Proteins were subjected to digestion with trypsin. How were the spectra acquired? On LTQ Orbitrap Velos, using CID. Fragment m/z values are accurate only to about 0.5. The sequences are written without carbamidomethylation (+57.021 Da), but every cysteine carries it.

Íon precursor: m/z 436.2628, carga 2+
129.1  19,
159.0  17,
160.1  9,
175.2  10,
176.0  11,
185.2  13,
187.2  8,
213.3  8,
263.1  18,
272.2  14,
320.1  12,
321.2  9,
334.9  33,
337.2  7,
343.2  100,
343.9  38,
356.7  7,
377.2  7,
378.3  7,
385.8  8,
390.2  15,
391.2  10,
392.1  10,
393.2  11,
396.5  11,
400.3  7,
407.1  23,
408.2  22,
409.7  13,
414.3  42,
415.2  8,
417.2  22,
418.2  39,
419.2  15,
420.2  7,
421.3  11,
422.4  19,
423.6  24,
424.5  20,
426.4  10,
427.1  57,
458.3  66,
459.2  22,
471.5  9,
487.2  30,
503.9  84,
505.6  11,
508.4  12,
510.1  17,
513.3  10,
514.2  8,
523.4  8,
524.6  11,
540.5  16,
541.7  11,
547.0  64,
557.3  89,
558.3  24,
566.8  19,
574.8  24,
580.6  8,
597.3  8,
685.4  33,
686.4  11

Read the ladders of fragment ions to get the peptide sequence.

The precursor, m/z 436.2628 with charge state 2+, has neutral mass 870.511 Da.

y ladder as read from the C-terminus, with water plus a proton (19.018) as the base:
y1 175.2: +156.2 = R
y2 272.2: +97.0 = P
y3 458.3: +186.1 = W
y4 557.3: +99.0 = V
y5 685.4: +128.1 = K/Q
From the last y ion to the intact peptide (MH+): 186.1 = tentatively W, or A + D, or E + G, or S + V, order unknown

b ions, from the N-terminus, starting at a proton (1.007):
b? 187.2: +186.2 = tentatively W, or A + D, or E + G, or S + V, order unknown
b? 414.3: +227.1 = tentatively A + R, or K/Q + V, or L/I + N, order unknown
Gap from the last b ion to MH+ - H2O: 439.2 = a gap, left open

So far the sequence reads (186.2 Da)(K/Q)VWPR, with masses in place of the unread parts.

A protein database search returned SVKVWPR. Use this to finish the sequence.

SV weighs 186.100, for the gap of 186.2.
Calculated mass 870.508 Da; observed 870.511 Da.

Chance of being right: 99%
Explained peaks: [(175.2, "y1+"), (272.2, "y2+"), (458.3, "y3+"), (557.3, "y4+"), (685.4, "y5+"), (343.2, "y5++"), (187.2, "b2+"), (414.3, "b4+"), (427.1, "parent-H2O++"), (415.2, "b4+ 13C"), (459.2, "y3+ 13C"), (558.3, "y4+ 13C"), (686.4, "y5+ 13C")]